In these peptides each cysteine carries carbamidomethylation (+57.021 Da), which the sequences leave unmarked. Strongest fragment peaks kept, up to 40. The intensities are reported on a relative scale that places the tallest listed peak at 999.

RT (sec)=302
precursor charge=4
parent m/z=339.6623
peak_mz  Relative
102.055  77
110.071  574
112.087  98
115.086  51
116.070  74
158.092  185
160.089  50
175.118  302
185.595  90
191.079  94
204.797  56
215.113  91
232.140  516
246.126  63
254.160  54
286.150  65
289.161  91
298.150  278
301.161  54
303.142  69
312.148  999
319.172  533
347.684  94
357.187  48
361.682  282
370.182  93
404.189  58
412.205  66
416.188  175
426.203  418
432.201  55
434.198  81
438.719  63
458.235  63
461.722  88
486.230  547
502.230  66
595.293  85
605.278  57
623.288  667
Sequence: REAEHVEADSGR
P(correct): 99%
PTMs: none; Chemical formula: C53H86N20O22; Theoretical neutral mass: 1354.6226 Da; Precursor mass error: -1.8 ppm; Backbone bonds with an ion: 10 of 11; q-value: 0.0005; Neutral mass: 1354.620 Da; Stretches of unproven order: R1-E2
Ions assigned: 312.148 b(5)(2+); 623.288 b(5); 110.071 imm(H); 486.230 b(4); 319.172 y(3); 232.140 y(2); 426.203 b(7)(2+); 175.118 y(1); 361.682 b(6)(2+); 158.092 y(1)-NH3; 416.188 y(4)-H2O; 112.087 imm(R-NH3); 215.113 y(2)-NH3; 461.722 b(8)(2+); 595.293 a(5); 434.198 y(4); 102.055 imm(E); 303.142 b(5)-H2O(2+); 286.150 b(2); 458.235 a(4); 605.278 b(5)-H2O; 301.161 y(3)-H2O; 160.089 y(3)(2+); 357.187 b(3)

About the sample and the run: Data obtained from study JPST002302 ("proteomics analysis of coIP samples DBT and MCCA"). Sample organism: Mus musculus. The sample was digested using trypsin. Which instrument and fragmentation? Q Exactive and HCD.